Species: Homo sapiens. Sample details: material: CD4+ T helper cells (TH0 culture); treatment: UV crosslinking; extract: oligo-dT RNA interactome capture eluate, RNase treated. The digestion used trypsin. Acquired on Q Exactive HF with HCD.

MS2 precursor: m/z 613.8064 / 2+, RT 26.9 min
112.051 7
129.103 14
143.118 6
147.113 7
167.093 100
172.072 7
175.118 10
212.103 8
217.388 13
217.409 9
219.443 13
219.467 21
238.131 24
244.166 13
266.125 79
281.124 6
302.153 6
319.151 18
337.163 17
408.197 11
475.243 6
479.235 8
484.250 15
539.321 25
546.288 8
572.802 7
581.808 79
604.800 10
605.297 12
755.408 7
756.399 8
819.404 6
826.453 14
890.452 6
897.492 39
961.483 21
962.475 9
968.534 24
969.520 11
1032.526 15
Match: H[+57.0215]AAAALAAM[+15.9949]NGR
P(correct): 80%
Could also be: [+57.0215]-HAAAALAAM[+15.9949]NGR, probability 5%
Protein match: Cytotoxic granule associated RNA binding protein TIA1 (TIA1, P31483)
Assigned peaks (best match):
167.093,a1
172.072,NG internal
175.118,y1
238.131,a2
266.125,b2
319.151,b3-H2O
337.163,b3
408.197,b4
479.235,b5
581.808,prec-CH4SO++
604.800,prec-H2O++
605.297,prec-NH3++
755.408,y8-CH4SO
819.404,y8
826.453,y9-CH4SO
890.452,y9
897.492,y10-CH4SO
961.483,y10
1032.526,y11